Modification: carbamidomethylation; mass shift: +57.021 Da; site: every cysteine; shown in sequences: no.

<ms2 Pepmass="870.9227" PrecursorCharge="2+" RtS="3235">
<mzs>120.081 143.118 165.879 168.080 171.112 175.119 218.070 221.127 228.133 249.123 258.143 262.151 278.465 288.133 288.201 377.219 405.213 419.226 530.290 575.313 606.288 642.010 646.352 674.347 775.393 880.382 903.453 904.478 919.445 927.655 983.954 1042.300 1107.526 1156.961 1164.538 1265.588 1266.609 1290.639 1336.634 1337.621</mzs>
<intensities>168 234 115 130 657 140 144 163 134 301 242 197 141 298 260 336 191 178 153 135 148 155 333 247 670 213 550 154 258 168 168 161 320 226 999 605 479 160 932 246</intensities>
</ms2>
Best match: EKFASTSEEAVSAQTR (probable)
PTMs: none; Elemental formula: C72H117N21O29; Theoretical neutral mass: 1739.8326 Da; Precursor mass error: -1.0 ppm; Share of listed intensity explained: 25%; Cleavages seen: 5 of 15; Protein match: CAP-Gly domain-containing linker protein 1 (Clip1, Q922J3); Residues: 811-826; Organism: Mus musculus; Neutral mass: 1739.831 Da
Fragment matches:
ion	m/z
immonium F	120.081
y1	175.119
b2	258.143
a3	377.219
b3	405.213
y12	1265.588
y13	1336.634
b13	1337.621

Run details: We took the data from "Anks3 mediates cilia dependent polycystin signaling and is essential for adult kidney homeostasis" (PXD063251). Origin (species): Mus musculus. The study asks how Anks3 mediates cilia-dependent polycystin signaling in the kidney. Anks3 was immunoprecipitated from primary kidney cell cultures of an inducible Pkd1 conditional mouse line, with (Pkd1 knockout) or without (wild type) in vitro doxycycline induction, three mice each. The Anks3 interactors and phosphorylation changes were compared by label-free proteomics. Recorded for this sample: strain: Pkd1 flox/flox; Pax8rtTA; TetOCre; material: primary kidney cell culture; extract: anti-Anks3 immunoprecipitate, 75 kDa gel band. The proteins underwent trypsin digestion. Data were collected on Q Exactive Plus.